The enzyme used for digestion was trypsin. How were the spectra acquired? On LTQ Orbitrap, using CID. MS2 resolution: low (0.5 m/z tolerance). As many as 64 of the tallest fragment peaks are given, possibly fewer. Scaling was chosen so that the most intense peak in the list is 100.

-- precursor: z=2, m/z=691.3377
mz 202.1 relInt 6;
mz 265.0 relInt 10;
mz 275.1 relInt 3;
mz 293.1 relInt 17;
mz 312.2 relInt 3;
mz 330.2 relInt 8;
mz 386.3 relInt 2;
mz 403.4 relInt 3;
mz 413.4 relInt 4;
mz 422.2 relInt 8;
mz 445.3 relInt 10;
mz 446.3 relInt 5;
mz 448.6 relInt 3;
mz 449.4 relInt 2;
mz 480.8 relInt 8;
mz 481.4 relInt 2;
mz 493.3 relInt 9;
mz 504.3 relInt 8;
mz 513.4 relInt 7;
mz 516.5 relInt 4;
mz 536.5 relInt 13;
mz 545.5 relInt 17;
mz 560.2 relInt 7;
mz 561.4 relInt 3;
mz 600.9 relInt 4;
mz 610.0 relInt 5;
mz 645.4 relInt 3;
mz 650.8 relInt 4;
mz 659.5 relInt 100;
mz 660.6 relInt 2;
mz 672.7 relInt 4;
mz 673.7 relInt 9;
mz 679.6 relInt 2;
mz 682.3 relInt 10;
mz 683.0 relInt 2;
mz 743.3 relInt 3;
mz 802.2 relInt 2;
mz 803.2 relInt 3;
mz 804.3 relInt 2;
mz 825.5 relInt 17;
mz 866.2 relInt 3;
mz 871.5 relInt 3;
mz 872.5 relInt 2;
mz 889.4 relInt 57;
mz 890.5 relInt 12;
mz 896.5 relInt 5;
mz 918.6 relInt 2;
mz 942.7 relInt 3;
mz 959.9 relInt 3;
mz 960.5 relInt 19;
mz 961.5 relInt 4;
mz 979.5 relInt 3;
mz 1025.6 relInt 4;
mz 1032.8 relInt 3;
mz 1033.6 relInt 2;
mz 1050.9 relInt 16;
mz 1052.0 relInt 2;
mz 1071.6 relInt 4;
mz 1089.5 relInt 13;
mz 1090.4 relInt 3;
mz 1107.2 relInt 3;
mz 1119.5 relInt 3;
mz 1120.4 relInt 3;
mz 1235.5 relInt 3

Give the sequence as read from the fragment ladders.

The precursor at m/z 691.3377 with charge 2+ has a neutral mass of 1380.661 Da.

y series, reading in from the C-terminus, initial value water plus a proton (19.018):
y? 403.4: +384.4 = an unread stretch
y? 516.5: +113.1 = L/I
y? 645.4: +128.9 = E
y? 889.4: +244.0 = maybe D + E, or F + P, or L/I + M, or M(+15.99) + P; order not shown
y? 960.5: +71.1 = A
Gap between the last y ion and the whole peptide (MH+): 421.2 = an unread stretch

The b series goes from the N-terminus, and its starting value is a proton (1.007):
b2 293.1: +292.1 = maybe E + Y; order not shown
b3 422.2: +129.1 = E
b4 493.3: +71.1 = A
b? 866.2: +372.9 = an unread stretch
b? 979.5: +113.3 = L/I
b? 1235.5: +256.0 = possibly K/Q + K/Q
Spacing between the final b ion and MH+ minus water: 128.2 = K/Q

The steps fix [292.1 Da]EA[244.0 Da]EL[256.0 Da](K/Q), where a mass stands for residues that they leave open. I and L are not distinguished.

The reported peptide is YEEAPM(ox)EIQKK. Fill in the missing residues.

292.1 Da is YE, whose residues add up to 292.106.
244.0 Da is PM(ox), whose residues add up to 244.088.
256.0 Da is QK, whose residues add up to 256.154.
The whole peptide comes to 1380.660 Da, against 1380.661 measured.

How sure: 99%
Identified fragments: {"403.4": "y_3+", "516.5": "y_4+", "645.4": "y_5+", "889.4": "y_7+", "445.3": "y_7++", "960.5": "y_8+", "480.8": "y_8++", "545.5": "y_9++", "293.1": "b_2+", "422.2": "b_3+", "493.3": "b_4+", "866.2": "b_7+", "979.5": "b_8+", "1235.5": "b_10+", "386.3": "y_3-NH3+", "871.5": "y_7-H2O+", "1071.6": "y_9-H2O+", "536.5": "y_9-H2O++", "265.0": "a_2+", "1089.5": "y_9+ or b_9-H2O+", "682.3": "precursor-H2O++", "890.5": "y_7+ isotope"}